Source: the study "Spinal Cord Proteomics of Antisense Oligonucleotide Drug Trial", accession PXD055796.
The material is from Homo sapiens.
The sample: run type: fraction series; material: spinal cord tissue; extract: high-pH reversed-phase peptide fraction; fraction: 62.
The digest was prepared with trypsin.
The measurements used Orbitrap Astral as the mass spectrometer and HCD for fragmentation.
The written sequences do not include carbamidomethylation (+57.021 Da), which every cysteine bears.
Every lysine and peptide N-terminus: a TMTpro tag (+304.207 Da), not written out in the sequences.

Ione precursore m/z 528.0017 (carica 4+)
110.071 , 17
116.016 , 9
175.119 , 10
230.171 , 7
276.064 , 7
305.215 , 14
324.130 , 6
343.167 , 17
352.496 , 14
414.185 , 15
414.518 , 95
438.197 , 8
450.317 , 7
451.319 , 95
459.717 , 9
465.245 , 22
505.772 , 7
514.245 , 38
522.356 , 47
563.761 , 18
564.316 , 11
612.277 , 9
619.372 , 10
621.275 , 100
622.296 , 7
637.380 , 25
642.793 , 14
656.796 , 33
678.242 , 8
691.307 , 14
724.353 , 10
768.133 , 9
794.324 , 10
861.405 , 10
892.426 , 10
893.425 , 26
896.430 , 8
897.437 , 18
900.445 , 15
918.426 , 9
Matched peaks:
immonium H: 110.07
internal-CD: 276.06
intact tag: 305.22
internal-HAD: 324.13
b6^3+: 352.50
b8^3+: 414.52
b9^3+: 438.20
y1: 451.32
b5^2+: 459.72
b1: 465.25
y2: 522.36
b7^2+: 563.76
b2: 564.32
b8-H2O^2+: 612.28
y3-H2O: 619.37
b8^2+: 621.28
y3: 637.38
b9^2+: 656.80
b3: 724.35
b11^2+: 794.32
b4: 861.41
b5: 918.43
Sequence: CVCHGHADACDAK - 0.99
Modified residues: only the fixed ones | Formula: C73[13C]14H139N23[15N]4O27S3 | Monoisotopic mass: 2107.9847 Da | Mass error: -3.3 ppm | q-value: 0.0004 | Precursor neutral mass: 2107.978 Da